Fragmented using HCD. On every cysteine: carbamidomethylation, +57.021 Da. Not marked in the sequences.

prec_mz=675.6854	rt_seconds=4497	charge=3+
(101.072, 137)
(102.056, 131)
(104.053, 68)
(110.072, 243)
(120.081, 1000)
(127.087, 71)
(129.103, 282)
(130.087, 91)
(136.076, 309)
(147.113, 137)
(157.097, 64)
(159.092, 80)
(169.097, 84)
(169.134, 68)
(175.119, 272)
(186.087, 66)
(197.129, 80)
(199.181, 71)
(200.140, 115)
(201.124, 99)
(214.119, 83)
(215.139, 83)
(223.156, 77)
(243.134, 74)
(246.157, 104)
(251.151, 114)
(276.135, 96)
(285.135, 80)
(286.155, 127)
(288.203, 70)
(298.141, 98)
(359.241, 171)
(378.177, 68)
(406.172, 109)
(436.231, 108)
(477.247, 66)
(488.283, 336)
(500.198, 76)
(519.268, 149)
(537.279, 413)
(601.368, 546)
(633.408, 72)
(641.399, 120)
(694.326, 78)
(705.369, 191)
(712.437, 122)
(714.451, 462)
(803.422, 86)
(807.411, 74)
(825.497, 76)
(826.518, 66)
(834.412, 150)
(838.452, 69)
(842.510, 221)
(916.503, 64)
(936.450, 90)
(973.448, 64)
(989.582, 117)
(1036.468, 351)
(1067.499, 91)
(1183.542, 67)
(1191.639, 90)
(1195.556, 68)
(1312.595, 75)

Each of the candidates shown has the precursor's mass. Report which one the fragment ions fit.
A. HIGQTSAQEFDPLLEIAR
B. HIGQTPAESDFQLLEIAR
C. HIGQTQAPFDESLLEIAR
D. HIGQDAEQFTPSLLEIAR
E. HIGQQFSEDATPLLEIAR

B = HIGQTPAESDFQLLEIAR.

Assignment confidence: high
Assignments: 101.072 -> Q immonium, 102.056 -> E immonium, 110.072 -> H immonium, 120.081 -> F immonium, 169.097 -> internal PA, 175.119 -> y1, 186.087 -> internal GQ, 215.139 -> internal LE-CO, 223.156 -> a2, 243.134 -> internal LE, 246.157 -> y2, 251.151 -> b2, 276.135 -> internal FQ, 298.141 -> internal PAE, 359.241 -> y3, 436.231 -> b4, 488.283 -> y4, 500.198 -> internal PAESD, 519.268 -> b5-H2O, 537.279 -> b5, 601.368 -> y5, 705.369 -> b7, 714.451 -> y6, 834.412 -> b8, 842.510 -> y7, 989.582 -> y8, 1036.468 -> b10, 1183.542 -> b11, 1191.639 -> y10